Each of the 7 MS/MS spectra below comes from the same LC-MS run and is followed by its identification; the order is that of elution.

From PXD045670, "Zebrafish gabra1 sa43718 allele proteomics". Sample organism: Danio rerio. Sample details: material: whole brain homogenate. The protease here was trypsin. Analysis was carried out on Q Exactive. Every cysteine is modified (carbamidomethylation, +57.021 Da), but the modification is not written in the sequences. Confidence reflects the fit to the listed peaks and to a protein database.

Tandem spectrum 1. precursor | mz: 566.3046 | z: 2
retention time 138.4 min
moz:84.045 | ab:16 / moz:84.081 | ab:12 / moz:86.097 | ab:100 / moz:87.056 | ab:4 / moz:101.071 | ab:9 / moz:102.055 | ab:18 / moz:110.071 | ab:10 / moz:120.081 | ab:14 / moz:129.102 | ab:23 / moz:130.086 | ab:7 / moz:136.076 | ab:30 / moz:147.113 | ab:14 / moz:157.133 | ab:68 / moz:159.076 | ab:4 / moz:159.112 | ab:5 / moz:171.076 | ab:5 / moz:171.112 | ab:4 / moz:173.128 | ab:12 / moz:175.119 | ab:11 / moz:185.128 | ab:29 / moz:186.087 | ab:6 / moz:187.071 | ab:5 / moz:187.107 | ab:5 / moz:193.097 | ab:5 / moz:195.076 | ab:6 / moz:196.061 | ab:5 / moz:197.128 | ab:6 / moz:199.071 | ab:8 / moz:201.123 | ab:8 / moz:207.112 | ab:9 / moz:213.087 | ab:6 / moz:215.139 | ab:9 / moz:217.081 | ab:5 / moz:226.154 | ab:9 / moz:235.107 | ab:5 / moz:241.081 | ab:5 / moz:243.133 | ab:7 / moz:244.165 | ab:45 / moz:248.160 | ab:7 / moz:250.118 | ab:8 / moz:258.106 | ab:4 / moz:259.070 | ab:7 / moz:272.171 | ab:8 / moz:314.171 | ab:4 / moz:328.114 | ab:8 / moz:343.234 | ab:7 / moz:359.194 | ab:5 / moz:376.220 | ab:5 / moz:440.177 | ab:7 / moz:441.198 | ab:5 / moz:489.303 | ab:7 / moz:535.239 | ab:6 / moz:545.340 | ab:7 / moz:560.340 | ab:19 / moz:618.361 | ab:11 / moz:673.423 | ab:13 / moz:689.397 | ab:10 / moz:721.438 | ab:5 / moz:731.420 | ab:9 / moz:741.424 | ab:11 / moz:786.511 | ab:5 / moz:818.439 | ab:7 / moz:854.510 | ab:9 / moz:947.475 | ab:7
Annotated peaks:
y1 +K	147.113
y2 +P	244.165
y3 +V	343.234
y6 +GAF	618.361
y7 +A	689.397
y8 +E	818.439
y9 +E	947.475
b2 +AL	185.128
b3 +E	314.171
y1-H2O	129.102
y1-NH3	130.086
y2-H2O	226.154
a2	157.133
VP internal	197.128
LE-CO internal	215.139
LE internal	243.133
EAG internal	258.106
immonium E-H2O	84.045
immonium K-NH3	84.081
immonium L/I	86.097
immonium E	102.055
immonium F	120.081
Proposed sequence: ALEEAGAFVPK
How sure: 99%
Runners-up: none found
Chemical formula: C52H82N12O16
Calculated monoisotopic mass: 1130.5972 Da
Precursor mass error: -2.2 ppm
Matched intensity: 57%
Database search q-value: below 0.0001
Protein match: ATP-citrate synthase isoform X1 (aclya, A0AC58ILN4)
Taxon: Danio rerio
Measured neutral mass: 1130.595 Da

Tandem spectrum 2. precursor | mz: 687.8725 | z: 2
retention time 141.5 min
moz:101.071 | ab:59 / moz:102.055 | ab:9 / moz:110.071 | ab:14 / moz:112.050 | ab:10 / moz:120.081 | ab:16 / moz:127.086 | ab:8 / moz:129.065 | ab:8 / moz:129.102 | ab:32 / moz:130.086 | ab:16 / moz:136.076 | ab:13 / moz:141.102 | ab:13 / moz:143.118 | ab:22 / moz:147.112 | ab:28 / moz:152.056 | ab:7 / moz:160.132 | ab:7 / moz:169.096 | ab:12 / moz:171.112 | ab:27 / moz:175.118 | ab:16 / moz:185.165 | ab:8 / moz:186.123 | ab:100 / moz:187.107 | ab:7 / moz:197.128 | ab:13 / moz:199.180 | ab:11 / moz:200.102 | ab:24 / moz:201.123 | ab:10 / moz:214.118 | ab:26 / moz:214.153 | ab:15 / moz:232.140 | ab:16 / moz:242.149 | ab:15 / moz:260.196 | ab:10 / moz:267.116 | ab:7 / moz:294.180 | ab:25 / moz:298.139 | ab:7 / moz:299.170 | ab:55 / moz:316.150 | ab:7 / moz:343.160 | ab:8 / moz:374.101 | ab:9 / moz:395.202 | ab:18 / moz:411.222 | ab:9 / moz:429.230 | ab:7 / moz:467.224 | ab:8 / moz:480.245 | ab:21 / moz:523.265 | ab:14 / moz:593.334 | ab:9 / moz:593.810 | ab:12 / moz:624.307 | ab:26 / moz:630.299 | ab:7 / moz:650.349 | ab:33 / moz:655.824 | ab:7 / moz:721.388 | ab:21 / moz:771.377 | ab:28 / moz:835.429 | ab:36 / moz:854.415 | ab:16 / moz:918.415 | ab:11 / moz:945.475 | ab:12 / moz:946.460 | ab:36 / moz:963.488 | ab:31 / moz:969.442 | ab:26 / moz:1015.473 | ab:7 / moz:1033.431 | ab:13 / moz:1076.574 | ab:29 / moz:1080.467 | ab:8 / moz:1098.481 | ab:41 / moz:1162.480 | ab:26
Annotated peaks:
y1 +K	147.112
y2 +F	294.180
y4 +GE	480.245
y5 +L	593.334
y6 +G	650.349
y7 +A	721.388
y8 +N	835.429
y9 +Q	963.488
y10 +I	1076.574
b2 +VA	171.112
b3 +Q	299.170
y1-H2O	129.102
y1-NH3	130.086
y9-H2O	945.475
y9-NH3	946.460
y11-H2O^2	593.810
a2	143.118
AGL internal	242.149
immonium Q	101.071
immonium E	102.055
immonium F	120.081
Proposed sequence: VAQIQNAGLGEFK
How sure: 99%
Runners-up: none found
Chemical formula: C61H99N17O19
Calculated monoisotopic mass: 1373.7303 Da
Precursor mass error: +0.1 ppm
Matched intensity: 45%
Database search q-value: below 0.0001
Protein match: Pre-mRNA-splicing factor ISY1 homolog (isy1, A4FUN5)
Taxon: Danio rerio
Measured neutral mass: 1373.730 Da
Looks chimeric with: NVEDM[Oxidation]FTQYGR (2+, m/z 688.30): y1 175.118, b2 214.118, y2 232.140, b3 343.160, y3 395.202, y4 523.265, y5 624.307, y6 771.377, y7 918.415, y9 1162.480

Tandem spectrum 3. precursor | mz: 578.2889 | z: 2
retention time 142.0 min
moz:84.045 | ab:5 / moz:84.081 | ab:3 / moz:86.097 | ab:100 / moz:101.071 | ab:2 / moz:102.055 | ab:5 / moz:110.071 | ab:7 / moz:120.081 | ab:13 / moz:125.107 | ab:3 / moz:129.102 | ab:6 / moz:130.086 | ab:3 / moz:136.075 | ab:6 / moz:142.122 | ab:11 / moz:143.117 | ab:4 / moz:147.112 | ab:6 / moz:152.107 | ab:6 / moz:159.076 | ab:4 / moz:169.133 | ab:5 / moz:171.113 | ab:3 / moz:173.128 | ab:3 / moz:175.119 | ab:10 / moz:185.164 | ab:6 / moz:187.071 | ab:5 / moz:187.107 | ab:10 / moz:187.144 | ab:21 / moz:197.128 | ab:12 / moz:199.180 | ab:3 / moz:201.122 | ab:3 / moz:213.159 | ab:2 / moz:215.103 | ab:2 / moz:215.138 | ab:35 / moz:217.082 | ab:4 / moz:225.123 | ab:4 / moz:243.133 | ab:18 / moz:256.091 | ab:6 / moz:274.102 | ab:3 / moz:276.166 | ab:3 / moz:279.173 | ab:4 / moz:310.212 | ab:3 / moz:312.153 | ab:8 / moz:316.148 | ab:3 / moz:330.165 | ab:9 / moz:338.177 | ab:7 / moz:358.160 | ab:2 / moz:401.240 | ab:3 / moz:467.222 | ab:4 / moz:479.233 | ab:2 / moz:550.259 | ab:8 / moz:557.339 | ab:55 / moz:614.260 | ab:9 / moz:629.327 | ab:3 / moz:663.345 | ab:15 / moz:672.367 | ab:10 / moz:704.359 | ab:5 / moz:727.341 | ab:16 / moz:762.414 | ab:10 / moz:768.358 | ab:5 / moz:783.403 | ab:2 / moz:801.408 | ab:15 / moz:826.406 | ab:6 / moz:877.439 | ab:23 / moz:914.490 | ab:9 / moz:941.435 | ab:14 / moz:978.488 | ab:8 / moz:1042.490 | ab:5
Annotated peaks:
y1 +R	175.119
y2 +Y	338.177
y3 +E	467.222
y4 +M[Oxidation]	614.260
y5 +L	727.341
y6 +V	826.406
y7 +D	941.435
y8 +T	1042.490
b2 +LT	215.138
b3 +D	330.165
y4-CH4SO	550.259
y5-CH4SO	663.345
y6-CH4SO	762.414
y7-CH4SO	877.439
y8-CH4SO	978.488
b2-H2O	197.128
b3-H2O	312.153
a2	187.144
VL-CO internal	185.164
DV-CO internal	187.107
VL internal	213.159
DV internal	215.103
TD internal	217.082
TDV internal	316.148
immonium E-H2O	84.045
immonium L/I	86.097
immonium E	102.055
immonium Y	136.075
Proposed sequence: LTDVLM[Oxidation]EYR
How sure: 99%
Runners-up: none found
Chemical formula: C50H82N12O17S
Calculated monoisotopic mass: 1154.5642 Da
Precursor mass error: -0.8 ppm
Matched intensity: 60%
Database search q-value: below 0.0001
Protein match: Si:ch211-197h24.6 (si:ch211-197h24.6, E9QIZ1)
Taxon: Danio rerio
Measured neutral mass: 1154.563 Da
Looks chimeric with: ELIEDPALTR (2+, m/z 578.81): b2 243.133, y2 276.166, y5 557.339, y6 672.367, y7 801.408, y8 914.490

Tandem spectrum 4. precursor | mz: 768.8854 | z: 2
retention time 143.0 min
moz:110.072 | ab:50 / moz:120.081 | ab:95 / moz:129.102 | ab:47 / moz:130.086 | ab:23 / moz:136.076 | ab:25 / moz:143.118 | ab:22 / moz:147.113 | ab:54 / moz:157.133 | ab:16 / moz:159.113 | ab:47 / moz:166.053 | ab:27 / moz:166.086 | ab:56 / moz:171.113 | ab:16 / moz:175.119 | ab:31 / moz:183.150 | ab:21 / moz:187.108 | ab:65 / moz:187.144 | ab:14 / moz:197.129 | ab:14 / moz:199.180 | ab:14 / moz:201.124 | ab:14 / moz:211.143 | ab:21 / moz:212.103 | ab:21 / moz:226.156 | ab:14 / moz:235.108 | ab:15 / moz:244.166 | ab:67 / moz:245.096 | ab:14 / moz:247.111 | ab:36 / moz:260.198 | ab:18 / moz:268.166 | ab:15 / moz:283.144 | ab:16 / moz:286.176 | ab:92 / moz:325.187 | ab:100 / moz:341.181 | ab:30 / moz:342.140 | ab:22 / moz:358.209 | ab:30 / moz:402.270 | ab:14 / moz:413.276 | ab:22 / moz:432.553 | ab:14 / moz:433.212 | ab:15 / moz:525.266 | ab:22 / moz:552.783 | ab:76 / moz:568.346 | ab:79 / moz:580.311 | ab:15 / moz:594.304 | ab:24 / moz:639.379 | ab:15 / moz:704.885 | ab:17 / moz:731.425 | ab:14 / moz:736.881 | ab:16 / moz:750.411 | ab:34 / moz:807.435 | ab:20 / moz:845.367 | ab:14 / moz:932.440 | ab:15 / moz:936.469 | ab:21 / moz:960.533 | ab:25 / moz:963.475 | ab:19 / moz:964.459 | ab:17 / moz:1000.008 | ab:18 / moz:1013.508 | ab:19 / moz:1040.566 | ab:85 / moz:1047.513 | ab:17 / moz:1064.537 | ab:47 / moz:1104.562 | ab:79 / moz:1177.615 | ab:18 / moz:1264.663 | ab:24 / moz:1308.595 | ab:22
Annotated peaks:
y1 +K	147.113
y2 +L	260.198
y4 +AA	402.270
y7 +SEI	731.425
y10 +PM[Oxidation]E	1104.562
y10^2	552.783
b2 +SV	187.108
b3 +V	286.176
b4 +M[Oxidation]	433.212
y1-H2O	129.102
y1-NH3	130.086
y10-CH4SO	1040.566
b3-H2O	268.166
a2	159.113
Proposed sequence: SVVM[Oxidation]PM[Oxidation]ESEIAALK
How sure: 99%
Runners-up: none found
Chemical formula: C65H113N15O23S2
Calculated monoisotopic mass: 1535.7575 Da
Precursor mass error: -0.8 ppm
Matched intensity: 32%
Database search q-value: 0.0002
Protein match: Rab GTPase-binding effector protein 1 isoform 1 (rabep1, A0AB13A9T3)
Taxon: Danio rerio
Measured neutral mass: 1535.756 Da

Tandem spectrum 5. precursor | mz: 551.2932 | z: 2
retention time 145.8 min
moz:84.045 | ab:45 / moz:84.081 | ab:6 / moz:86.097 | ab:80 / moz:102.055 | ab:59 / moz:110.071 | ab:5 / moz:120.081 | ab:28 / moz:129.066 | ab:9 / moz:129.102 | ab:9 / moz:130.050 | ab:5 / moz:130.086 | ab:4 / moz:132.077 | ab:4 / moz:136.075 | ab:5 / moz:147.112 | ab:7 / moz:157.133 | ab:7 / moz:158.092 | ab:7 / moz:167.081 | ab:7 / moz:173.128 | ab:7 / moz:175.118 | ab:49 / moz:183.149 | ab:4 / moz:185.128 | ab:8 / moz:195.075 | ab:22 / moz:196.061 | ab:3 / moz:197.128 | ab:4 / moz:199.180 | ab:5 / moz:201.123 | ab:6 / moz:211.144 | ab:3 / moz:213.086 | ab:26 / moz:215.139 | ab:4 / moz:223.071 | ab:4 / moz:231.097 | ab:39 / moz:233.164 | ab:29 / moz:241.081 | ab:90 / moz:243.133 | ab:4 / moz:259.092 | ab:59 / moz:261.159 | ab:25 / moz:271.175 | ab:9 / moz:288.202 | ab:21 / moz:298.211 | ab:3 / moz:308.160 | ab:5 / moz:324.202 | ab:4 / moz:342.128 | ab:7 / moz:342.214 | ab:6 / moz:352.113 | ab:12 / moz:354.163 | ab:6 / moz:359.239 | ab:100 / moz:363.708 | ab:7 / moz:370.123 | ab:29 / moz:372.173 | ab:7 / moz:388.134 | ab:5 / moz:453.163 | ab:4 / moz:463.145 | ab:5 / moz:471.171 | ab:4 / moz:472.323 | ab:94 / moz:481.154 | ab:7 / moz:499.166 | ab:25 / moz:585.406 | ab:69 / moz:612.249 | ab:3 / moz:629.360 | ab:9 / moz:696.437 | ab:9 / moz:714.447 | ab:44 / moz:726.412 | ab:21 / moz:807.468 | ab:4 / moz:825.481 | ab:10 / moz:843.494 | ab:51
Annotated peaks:
y1 +R	175.118
y2 +L	288.202
y3 +A	359.239
y4 +I	472.323
y5 +L	585.406
y6 +E	714.447
y7 +E	843.494
b2 +EE	259.092
b3 +E	388.134
y1-NH3	158.092
y2-NH3	271.175
y3-NH3	342.214
y6-H2O	696.437
y7-H2O	825.481
b2-H2O	241.081
b3-H2O	370.123
b4-H2O	499.166
b5-H2O	612.249
a1	102.055
a2	231.097
IA-CO internal	157.133
IA internal	185.128
EL-CO internal	215.139
EL internal	243.133
LIA internal	298.211
EEL-H2O internal	354.163
EEL internal	372.173
immonium E-H2O	84.045
immonium L/I	86.097
Proposed sequence: EEEELIALR
How sure: 99%
Runners-up: none found
Chemical formula: C47H80N12O18
Calculated monoisotopic mass: 1100.5714 Da
Precursor mass error: +0.4 ppm
Matched intensity: 75%
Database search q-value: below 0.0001
Protein match: Troponin T type 3a (Skeletal, fast) isoform X1 (tnnt3a, A0AC58IVY9)
Taxon: Danio rerio
Measured neutral mass: 1100.572 Da

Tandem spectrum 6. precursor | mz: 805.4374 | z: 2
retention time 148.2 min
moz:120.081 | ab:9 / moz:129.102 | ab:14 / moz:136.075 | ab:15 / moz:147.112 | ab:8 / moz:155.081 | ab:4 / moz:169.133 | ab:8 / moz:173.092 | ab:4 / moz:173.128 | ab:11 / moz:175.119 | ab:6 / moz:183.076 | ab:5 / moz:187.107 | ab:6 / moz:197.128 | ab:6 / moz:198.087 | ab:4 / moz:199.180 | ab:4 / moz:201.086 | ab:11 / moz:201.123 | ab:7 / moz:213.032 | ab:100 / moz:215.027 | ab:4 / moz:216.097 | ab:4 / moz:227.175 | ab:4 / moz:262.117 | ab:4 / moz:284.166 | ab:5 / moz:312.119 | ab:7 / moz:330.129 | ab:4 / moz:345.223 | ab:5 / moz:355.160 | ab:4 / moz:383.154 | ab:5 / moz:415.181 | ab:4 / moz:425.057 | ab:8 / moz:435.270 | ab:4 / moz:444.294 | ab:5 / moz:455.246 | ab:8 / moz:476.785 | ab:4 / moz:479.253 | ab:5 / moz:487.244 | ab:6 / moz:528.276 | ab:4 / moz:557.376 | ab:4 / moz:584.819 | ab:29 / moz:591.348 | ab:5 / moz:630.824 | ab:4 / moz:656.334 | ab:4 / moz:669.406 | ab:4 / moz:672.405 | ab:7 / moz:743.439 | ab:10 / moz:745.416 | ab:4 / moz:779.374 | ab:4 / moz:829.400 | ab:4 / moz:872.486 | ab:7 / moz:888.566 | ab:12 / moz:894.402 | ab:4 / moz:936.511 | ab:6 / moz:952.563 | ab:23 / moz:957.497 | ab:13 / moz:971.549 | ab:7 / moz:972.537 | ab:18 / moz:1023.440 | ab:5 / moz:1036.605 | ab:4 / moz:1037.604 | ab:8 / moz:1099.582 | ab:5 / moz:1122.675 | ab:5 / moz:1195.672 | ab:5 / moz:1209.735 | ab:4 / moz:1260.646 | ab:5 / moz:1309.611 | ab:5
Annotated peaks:
y1 +K	147.112
y8	952.563
y8^2	476.785
y10 +GL	1122.675
b2 +EA	201.086
b3 +E	330.129
y1-H2O	129.102
y8-CH4SO	888.566
b2-H2O	183.076
b3-H2O	312.119
b4-H2O	383.154
a2	173.092
Proposed sequence: EAEASGLPLM[Oxidation]VIVHK
How sure: 90%
Runners-up: none found
Chemical formula: C71H120N18O22S
Calculated monoisotopic mass: 1608.8545 Da
Precursor mass error: +3.5 ppm
Matched intensity: 19%
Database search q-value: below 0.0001
Protein match: Thioredoxin domain-containing protein 12 (txndc12, Q503D8)
Taxon: Danio rerio
Measured neutral mass: 1608.860 Da
Looks chimeric with: QLFHPEQLITGKEDAANNYAR (3+, m/z 805.74): y1 175.119, y7 779.374, y8 894.402, y9 1023.440, y12 1309.611

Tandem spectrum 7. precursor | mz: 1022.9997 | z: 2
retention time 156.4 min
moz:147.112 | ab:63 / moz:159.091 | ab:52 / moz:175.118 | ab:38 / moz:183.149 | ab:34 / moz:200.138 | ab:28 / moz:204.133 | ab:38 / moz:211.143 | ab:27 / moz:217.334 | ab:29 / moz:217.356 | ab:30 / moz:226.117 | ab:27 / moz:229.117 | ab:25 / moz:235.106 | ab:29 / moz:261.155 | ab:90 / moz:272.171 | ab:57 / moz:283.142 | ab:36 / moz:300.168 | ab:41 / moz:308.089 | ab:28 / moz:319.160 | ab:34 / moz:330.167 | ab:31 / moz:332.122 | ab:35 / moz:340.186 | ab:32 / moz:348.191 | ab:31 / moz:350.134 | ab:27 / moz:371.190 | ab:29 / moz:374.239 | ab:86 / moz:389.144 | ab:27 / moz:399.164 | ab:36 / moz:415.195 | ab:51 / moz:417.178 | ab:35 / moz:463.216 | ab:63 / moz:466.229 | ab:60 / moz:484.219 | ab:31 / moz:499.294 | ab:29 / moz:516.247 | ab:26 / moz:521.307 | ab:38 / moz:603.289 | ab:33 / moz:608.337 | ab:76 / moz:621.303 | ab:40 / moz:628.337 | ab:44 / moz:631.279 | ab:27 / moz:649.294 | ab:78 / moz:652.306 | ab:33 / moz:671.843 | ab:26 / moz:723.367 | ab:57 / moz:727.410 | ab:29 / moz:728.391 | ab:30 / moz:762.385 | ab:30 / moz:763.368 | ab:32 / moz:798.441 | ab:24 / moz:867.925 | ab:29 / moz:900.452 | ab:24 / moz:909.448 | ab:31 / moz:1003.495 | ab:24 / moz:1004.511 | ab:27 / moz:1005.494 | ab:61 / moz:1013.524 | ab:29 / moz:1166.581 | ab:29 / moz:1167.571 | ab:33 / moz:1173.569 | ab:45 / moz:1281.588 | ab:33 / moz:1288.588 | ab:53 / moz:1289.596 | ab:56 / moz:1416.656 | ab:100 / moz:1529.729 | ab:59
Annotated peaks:
y1 +R	175.118
y2 +P	272.171
y4 +LN	499.294
y5 +E	628.337
y6 +V	727.410
y7 +A	798.441
y9 +SQ	1013.524
y10 +C	1173.569
y11 +D	1288.588
y12 +Q	1416.656
y13 +I	1529.729
b3 +WTE	417.178
b4 +V	516.247
b3-H2O	399.164
immonium W	159.091
y11 isotope	1289.596
Proposed sequence: WTEVIQDCSQAVELNPR
How sure: 90%
Runners-up: none found
Chemical formula: C87H137N25O30S
Calculated monoisotopic mass: 2043.9684 Da
Precursor mass error: +8.0 ppm
Matched intensity: 28%
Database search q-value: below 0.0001
Protein match: Mitochondrial import receptor subunit TOM70 (tomm70a, Q6PBY6)
Taxon: Danio rerio
Measured neutral mass: 2043.985 Da